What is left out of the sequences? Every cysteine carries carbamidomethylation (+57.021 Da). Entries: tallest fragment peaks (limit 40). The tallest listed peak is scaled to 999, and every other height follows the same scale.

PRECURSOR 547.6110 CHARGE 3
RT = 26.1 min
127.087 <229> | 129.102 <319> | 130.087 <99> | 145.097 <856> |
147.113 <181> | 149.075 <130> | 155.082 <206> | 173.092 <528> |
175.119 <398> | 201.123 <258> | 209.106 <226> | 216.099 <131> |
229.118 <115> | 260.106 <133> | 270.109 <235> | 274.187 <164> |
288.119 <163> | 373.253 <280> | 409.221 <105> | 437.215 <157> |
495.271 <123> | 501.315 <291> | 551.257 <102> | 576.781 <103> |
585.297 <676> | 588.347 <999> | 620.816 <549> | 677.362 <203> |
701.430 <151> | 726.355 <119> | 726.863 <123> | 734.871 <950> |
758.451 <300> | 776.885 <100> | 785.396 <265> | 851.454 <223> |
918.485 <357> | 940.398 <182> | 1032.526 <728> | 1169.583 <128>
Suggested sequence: ATDIAHNCGLSQVVR
Probability: 99%
Elemental formula: C67H113N23O23S
Monoisotopic mass: 1639.8100 Da
Matched intensity: 86%
Precursor neutral mass: 1639.811 Da
Residues whose order the peaks leave open: none
Fragment annotation: [(588.347, "y5"), (734.871, "y13^2+"), (145.097, "a2"), (1032.526, "y9"), (585.297, "y10^2+"), (620.816, "y11^2+"), (173.092, "b2"), (175.119, "y1"), (918.485, "y8"), (758.451, "y7"), (501.315, "y4"), (373.253, "y3"), (785.396, "y14^2+"), (201.123, "internal LS"), (270.109, "b3-H2O"), (209.106, "internal AH"), (155.082, "b2-H2O"), (677.362, "y12^2+"), (940.398, "b9"), (274.187, "y2"), (288.119, "b3"), (437.215, "internal DIAH"), (701.430, "y6"), (216.099, "internal SQ"), (1169.583, "y10"), (726.863, "y13-NH3^2+ isotope"), (726.355, "y13-NH3^2+"), (229.118, "internal DI"), (576.781, "y10-NH3^2+"), (776.885, "y14-NH3^2+")]

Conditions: Sample organism: Photorhabdus laumondii. The protease here was trypsin. The spectra were recorded on Q Exactive.